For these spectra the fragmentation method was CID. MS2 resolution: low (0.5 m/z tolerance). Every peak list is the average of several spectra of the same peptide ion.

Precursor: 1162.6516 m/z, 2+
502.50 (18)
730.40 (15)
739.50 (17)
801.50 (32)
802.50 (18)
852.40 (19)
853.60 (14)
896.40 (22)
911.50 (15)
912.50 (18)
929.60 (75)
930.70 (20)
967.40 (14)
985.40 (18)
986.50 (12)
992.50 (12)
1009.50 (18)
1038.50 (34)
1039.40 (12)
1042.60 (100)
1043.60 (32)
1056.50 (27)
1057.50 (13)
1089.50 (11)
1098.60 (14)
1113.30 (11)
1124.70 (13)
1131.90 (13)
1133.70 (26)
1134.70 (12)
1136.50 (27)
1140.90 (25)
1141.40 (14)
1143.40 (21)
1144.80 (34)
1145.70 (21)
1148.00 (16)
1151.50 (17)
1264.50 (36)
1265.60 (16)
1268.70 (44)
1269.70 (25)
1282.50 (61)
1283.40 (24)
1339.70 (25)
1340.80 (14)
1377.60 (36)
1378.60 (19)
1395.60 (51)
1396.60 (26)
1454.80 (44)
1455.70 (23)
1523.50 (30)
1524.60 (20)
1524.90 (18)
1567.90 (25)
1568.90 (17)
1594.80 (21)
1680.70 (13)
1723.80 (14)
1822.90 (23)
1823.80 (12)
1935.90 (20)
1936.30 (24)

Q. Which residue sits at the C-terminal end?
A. Lysine [K].

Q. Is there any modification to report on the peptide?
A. No modifications to list.

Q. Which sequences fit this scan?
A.
#1 AGTGIDELLDAILLQAEVLELK: confident

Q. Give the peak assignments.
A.
m/z 1042.60: y9
m/z 929.60: y8
m/z 1282.50: b13
m/z 1395.60: b14
m/z 1268.70: y11
m/z 1454.80: y13
m/z 1377.60: b14-H2O
m/z 1264.50: b13-H2O
m/z 1038.50: b11-H2O
m/z 1043.60: y9+i
m/z 801.50: y7
m/z 1523.50: b15
m/z 1056.50: b11
m/z 1396.60: b14+i
m/z 1339.70: y12
m/z 1567.90: y14
m/z 1269.70: y11+i
m/z 1283.40: b13+i
m/z 1455.70: y13+i
m/z 1822.90: b18
m/z 1594.80: b16
m/z 930.70: y8+i
m/z 1524.60: b15+i
m/z 1935.90: b19
m/z 852.40: b9-H2O
m/z 1378.60: b14-H2O+i
m/z 502.50: y4
m/z 985.40: b10
m/z 912.50: y8-NH3
m/z 802.50: y7+i
m/z 1568.90: y14+i
m/z 739.50: b8-H2O
m/z 1151.50: b12-H2O
m/z 1265.60: b13-H2O+i
m/z 730.40: y6
m/z 911.50: y8-H2O
m/z 1340.80: y12+i
m/z 1723.80: b17
m/z 1098.60: y20^2
m/z 967.40: b10-H2O
m/z 1057.50: b11+i
m/z 986.50: b10+i
m/z 1039.40: b11-H2O+i
m/z 1823.80: b18+i

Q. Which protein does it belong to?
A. Translation initiation factor IF-2 (infB, P0A705), residues 537 to 558.